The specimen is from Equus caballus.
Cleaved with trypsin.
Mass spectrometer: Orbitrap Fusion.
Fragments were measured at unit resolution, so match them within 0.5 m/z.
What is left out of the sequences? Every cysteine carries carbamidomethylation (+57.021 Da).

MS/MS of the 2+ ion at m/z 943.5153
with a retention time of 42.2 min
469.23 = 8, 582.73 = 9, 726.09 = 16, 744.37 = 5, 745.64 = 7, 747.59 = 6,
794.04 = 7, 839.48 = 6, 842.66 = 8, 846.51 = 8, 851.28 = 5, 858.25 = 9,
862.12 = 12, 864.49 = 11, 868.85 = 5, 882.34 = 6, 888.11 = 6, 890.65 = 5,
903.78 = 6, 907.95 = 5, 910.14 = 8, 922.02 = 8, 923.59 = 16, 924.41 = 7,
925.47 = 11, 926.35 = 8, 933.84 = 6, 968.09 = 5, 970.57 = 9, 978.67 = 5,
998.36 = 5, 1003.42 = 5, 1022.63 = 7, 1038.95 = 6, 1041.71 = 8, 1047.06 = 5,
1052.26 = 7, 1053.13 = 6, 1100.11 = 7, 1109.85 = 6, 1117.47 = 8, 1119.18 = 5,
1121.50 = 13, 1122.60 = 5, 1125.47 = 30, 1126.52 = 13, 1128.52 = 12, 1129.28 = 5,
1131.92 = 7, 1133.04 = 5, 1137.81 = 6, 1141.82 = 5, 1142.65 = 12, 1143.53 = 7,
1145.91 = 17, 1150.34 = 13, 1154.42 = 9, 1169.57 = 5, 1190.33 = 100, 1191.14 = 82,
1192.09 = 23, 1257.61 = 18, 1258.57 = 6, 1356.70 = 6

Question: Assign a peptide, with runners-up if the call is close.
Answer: ASKDQVDTAVQELLQLK
P(correct): 99%

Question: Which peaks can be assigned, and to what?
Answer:
ion	m/z
b7	744.37
y15++	864.49
y16++	907.95
y8	970.57
b10-NH3	998.36
y9	1041.71
b11-H2O	1125.47
y10	1142.65
y11	1257.61
y11 isotope	1258.57
y12	1356.70

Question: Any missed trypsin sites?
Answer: Yes, 1; the enzyme did not cut after K3.